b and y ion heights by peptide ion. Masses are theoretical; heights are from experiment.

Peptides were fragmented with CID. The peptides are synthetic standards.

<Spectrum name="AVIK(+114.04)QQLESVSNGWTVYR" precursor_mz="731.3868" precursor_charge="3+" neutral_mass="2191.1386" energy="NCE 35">
<mz_values>269.653 284.197 327.700 338.182 362.692 391.203 391.730 437.251 448.225 491.741 512.793 526.335 538.298 541.275 556.309 584.791 605.843 649.312 654.393 705.854 706.381 724.378 769.884 781.399 782.452 827.931 833.913 878.455 895.442 927.989 954.982 982.474 1009.521 1011.524 1024.579 1061.058 1081.542 1111.611 1168.575 1210.679 1297.617</mz_values>
<intensity_values>10 70 20 300 10 20 30 230 40 100 120 140 710 80 160 210 440 420 140 110 260 290 90 470 370 220 100 240 600 170 270 1000 190 440 180 10 50 60 80 80 40</intensity_values>
<label>"y4++" "b3" "b5++" "y2" "y5++" "y6++" "b6++" "y3" "y7++" "y8++" "b8++" "b4" "y4" "y9++" "b9++" "y10++" "b10++" "y11++" "b5" "y12++" "b12++" "y5" "y13++" "y6" "b6" "b14++" "y14++" "b15++" "y7" "b16++" "y15++" "y8" "b17++" "y16++" "b8" "y17++" "y9" "b9" "y10" "b10" "y11"</label>
</Spectrum>

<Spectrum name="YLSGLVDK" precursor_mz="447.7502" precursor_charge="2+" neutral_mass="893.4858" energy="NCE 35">
<mz_values>277.155 361.208 364.187 531.314 618.346 731.430</mz_values>
<intensity_values>350 10 30 50 1000 30</intensity_values>
<label>"b2" "y3" "b3" "y5" "y6" "y7"</label>
</Spectrum>

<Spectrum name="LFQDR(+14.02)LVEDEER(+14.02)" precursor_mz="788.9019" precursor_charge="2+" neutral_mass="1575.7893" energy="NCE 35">
<mz_values>261.160 318.177 389.218 394.227 395.682 447.220 504.245 508.282 537.283 562.247 565.796 594.796 630.317 658.826 674.362 691.289 694.838 732.360 790.358 886.515 903.442 1015.557 1130.584 1188.585 1259.627 1388.669</mz_values>
<intensity_values>20 600 10 20 20 580 40 20 1000 320 20 20 70 120 120 100 20 110 10 160 220 370 960 20 650 340</intensity_values>
<label>"b2" "y2" "b3" "b6++" "y6++" "y3" "b4" "b8++" "y8++" "y4" "b9++" "y9++" "b10++" "y10++" "b5" "y5" "b11++" "y11++" "y6" "b7" "y7" "b8" "b9" "y9" "b10" "b11"</label>
</Spectrum>

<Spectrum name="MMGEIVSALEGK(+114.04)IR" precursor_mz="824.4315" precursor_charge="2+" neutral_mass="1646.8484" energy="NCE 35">
<mz_values>263.088 288.203 320.110 449.152 494.283 530.341 543.817 562.236 587.362 600.359 661.305 664.880 680.834 693.391 716.405 748.337 758.911 829.489 900.526 932.458 987.558 1061.501 1086.627 1118.522 1199.711 1360.660 1385.775 1473.744</mz_values>
<intensity_values>30 80 30 110 10 210 60 110 770 30 180 20 10 190 520 60 30 180 330 110 1000 150 640 40 180 90 30 90</intensity_values>
<label>"b2" "y2" "b3" "b4" "y8++" "y3" "y9++" "b5" "y4" "y10++" "b6" "y11++" "b12++" "y12++" "y5" "b7" "y13++" "y6" "y7" "b9" "y8" "b10" "y9" "b11" "y10" "b12" "y12" "b13"</label>
</Spectrum>

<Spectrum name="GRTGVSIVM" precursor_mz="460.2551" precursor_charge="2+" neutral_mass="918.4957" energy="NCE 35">
<mz_values>150.058 214.130 249.127 279.653 336.195 362.211 372.199 385.730 449.243 471.267 558.299 671.383 706.380 770.452</mz_values>
<intensity_values>190 10 240 20 90 10 220 1000 50 70 20 450 10 650</intensity_values>
<label>"y1" "b2" "y2" "b6++" "b7++" "y3" "b4" "b8++" "y4" "b5" "b6" "b7" "y7" "b8"</label>
</Spectrum>

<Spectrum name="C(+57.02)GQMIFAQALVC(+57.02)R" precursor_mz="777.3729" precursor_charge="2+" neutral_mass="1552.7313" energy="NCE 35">
<mz_values>335.150 346.118 434.218 477.158 482.755 547.302 590.242 618.339 668.847 737.311 746.398 808.348 817.435 936.407 964.503 1007.444 1077.587 1120.528 1208.628 1219.596 1379.627</mz_values>
<intensity_values>170 150 280 140 20 190 240 240 30 150 290 110 360 110 1000 130 280 230 130 170 40</intensity_values>
<label>"y2" "b3" "y3" "b4" "y8++" "y4" "b5" "y5" "y11++" "b6" "y6" "b7" "y7" "b8" "y8" "b9" "y9" "b10" "y10" "b11" "b12"</label>
</Spectrum>

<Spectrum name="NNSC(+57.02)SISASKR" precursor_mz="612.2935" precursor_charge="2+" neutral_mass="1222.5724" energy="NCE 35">
<mz_values>175.119 229.093 303.214 316.125 374.719 390.246 454.735 461.283 476.156 498.251 525.238 548.315 555.272 563.188 661.399 676.272 748.431 763.304 834.341 908.462 921.373 995.494 1049.468</mz_values>
<intensity_values>30 220 70 120 20 230 160 230 60 770 30 1000 530 50 330 60 610 50 20 630 20 670 40</intensity_values>
<label>"y1" "b2" "y2" "b3" "y7++" "y3" "y8++" "y4" "b4" "y9++" "b10++" "y5" "y10++" "b5" "y6" "b6" "y7" "b7" "b8" "y8" "b9" "y9" "b10"</label>
</Spectrum>

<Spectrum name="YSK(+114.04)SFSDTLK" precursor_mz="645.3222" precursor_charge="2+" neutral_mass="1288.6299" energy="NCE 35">
<mz_values>251.103 260.197 282.155 361.245 399.206 476.271 493.241 515.727 520.275 563.304 572.269 580.273 710.372 727.341 797.404 814.373 929.400 1030.448 1039.542 1126.574 1143.532</mz_values>
<intensity_values>30 30 10 140 10 110 270 10 880 610 10 110 360 70 1000 40 80 40 140 50 110</intensity_values>
<label>"b2" "y2" "y5++" "y3" "y7++" "y4" "b3" "b8++" "y8++" "y5" "b9++" "b4" "y6" "b5" "y7" "b6" "b7" "b8" "y8" "y9" "b9"</label>
</Spectrum>

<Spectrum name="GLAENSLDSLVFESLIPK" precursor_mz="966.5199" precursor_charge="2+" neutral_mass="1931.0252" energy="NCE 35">
<mz_values>357.250 371.193 470.334 485.235 523.318 557.366 566.834 572.267 624.348 680.890 685.352 686.408 724.406 781.427 800.378 833.477 845.949 881.467 887.411 932.545 938.009 1000.495 1045.629 1099.563 1132.661 1246.631 1247.688 1360.772 1375.674 1447.804 1462.706 1561.847 1575.790 1688.874 1690.890 1785.927</mz_values>
<intensity_values>167 42 97 83 42 292 97 97 83 83 125 222 56 111 264 1000 97 208 264 542 444 194 278 458 389 250 694 222 375 250 139 181 208 931 56 42</intensity_values>
<label>"y3" "b4" "y4" "b5" "y9++" "y5" "y10++" "b6" "y11++" "y12++" "b7" "y6" "y13++" "y14++" "b8" "y7" "y15++" "y16++" "b9" "y8" "y17++" "b10" "y9" "b11" "y10" "b12" "y11" "y12" "b13" "y13" "b14" "y14" "b15" "b16" "y15" "b17"</label>
</Spectrum>

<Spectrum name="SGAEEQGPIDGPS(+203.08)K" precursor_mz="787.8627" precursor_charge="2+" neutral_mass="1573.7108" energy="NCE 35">
<mz_values>345.140 437.224 474.183 534.277 591.298 602.242 615.796 659.263 680.317 706.325 715.836 744.347 756.316 869.400 916.462 973.484 984.427 1041.448 1101.542 1138.501 1230.585 1428.613</mz_values>
<intensity_values>130 10 220 50 450 540 20 230 110 240 20 30 40 490 130 370 1000 100 110 20 150 50</intensity_values>
<label>"b4" "y2" "b5" "y3" "y4" "b6" "y10++" "b7" "y11++" "y5" "y12++" "y13++" "b8" "b9" "y7" "y8" "b10" "b11" "y9" "b12" "y10" "b13"</label>
</Spectrum>

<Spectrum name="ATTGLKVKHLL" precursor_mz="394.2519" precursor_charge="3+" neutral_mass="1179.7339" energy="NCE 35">
<mz_values>173.092 245.186 255.674 331.161 382.245 454.308 468.785 504.832 525.327 555.356</mz_values>
<intensity_values>60 10 10 160 1000 80 10 820 60 80</intensity_values>
<label>"b2" "y2" "y4++" "b4" "y3" "y8++" "b9++" "y9++" "b10++" "y10++"</label>
</Spectrum>

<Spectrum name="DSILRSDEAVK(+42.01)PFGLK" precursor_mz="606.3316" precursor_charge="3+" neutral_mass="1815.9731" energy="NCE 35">
<mz_values>203.066 260.197 281.173 316.150 317.218 366.226 415.760 429.234 451.279 458.722 464.287 494.241 515.800 543.775 561.340 573.314 585.336 616.830 628.828 672.367 677.354 694.880 731.445 750.888 751.422 779.399 787.394 807.964 830.513 835.941 901.551 916.437 987.474 1030.593 1086.543 1256.648</mz_values>
<intensity_values>10 10 50 30 30 160 320 30 140 70 20 250 40 490 1000 80 110 20 780 40 10 110 740 40 320 40 70 210 270 170 60 100 350 10 100 20</intensity_values>
<label>"b2" "y2" "y5++" "b3" "y3" "y6++" "y7++" "b4" "y8++" "b8++" "y4" "b9++" "y9++" "b10++" "y5" "y10++" "b5" "y11++" "b11++" "b6" "b12++" "y12++" "y6" "b13++" "y13++" "b14++" "b7" "y14++" "y7" "b15++" "y8" "b8" "b9" "y9" "b10" "b11"</label>
</Spectrum>